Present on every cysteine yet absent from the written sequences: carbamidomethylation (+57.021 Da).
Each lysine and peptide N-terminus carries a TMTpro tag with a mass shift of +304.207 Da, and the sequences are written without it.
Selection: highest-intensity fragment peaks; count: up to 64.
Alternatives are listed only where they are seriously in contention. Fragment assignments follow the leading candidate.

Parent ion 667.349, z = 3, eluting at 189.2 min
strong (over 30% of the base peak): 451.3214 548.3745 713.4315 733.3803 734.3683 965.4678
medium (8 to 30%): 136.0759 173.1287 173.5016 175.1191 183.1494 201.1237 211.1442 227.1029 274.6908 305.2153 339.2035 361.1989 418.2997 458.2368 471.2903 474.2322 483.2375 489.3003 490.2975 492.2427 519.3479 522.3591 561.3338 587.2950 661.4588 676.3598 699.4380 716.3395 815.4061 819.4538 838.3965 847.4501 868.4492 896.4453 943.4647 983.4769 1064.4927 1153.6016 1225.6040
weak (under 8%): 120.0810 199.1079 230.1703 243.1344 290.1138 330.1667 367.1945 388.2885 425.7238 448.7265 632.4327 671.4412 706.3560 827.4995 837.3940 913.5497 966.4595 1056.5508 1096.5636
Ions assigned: y(1) +R 175.1191; y(2) +W 361.1989; y(4) +PE 587.2950; y(5) +E 716.3395; y(6) +V 815.4061; y(7) +Q 943.4647; y(8) +L 1056.5508; y(9) +P 1153.6016; b(5) 734.3683; b(6) +L 847.4501; a(6) 819.4538; whole tag 305.2153
Match: EGEGGLPLQVEPEWR 99%
Elemental formula: C83[13C]7H139N21[15N]2O28; Explained intensity: 20%; Cleavages seen: 9 of 14; Protein match: Putative helicase MOV-10 (Mov10, P23249); Residues the ladder does not order: E1-G5, P12-E13
Another precursor seems to contribute: GQADGYSLEILPK (3+), giving y(1) 451.3214; b(2) 490.2975; y(2) 548.3745; b(3) 561.3338; y(3) 661.4588; b(4) 676.3598; b(5) 733.3803; b(6) 896.4453; b(7) 983.4769; b(8) 1096.5636; b(9) 1225.6040

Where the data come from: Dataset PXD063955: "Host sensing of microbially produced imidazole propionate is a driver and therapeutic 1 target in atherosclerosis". organism=Mus musculus. Enzyme: trypsin. Fragmentation: HCD; instrument: Orbitrap Fusion.